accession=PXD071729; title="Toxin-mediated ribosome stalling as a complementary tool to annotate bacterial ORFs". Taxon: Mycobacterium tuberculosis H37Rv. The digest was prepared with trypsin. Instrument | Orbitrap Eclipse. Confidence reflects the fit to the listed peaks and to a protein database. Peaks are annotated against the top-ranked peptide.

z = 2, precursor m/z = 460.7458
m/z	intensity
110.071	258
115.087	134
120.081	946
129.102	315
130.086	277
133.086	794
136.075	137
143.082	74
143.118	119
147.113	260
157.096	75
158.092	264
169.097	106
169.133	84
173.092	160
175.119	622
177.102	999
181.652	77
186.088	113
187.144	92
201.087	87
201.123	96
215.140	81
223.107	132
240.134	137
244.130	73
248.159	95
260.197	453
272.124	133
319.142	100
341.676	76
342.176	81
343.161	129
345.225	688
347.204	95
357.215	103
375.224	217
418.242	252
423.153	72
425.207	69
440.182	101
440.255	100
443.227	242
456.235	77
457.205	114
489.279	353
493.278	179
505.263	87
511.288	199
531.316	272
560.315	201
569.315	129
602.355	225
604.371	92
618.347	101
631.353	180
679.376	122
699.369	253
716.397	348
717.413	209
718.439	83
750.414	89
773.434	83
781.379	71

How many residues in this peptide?
9 amino acid residues.

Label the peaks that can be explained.
immonium F	120.08
y1-H2O	129.10
y1-NH3	130.09
y1	147.11
a2	177.10
y2	260.20
GVD internal	272.12
b3	319.14
NAGV internal	342.18
AGVD internal	343.16
y3-H2O	357.22
y3	375.22
y5	531.32
y6	602.36
y7-NH3	699.37
y7	716.40

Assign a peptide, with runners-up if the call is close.
GFNAGVDIK (firm, 99%)
Likely also present: APAATVPAAAAAAATR (3+, m/z 460.93): b2 169.10, y1 175.12, b3 240.13, y3 347.20, y4 418.24, y5 489.28, b6 511.29, y6 560.32, y7 631.35, b8 679.38, b9 750.41, y9 773.43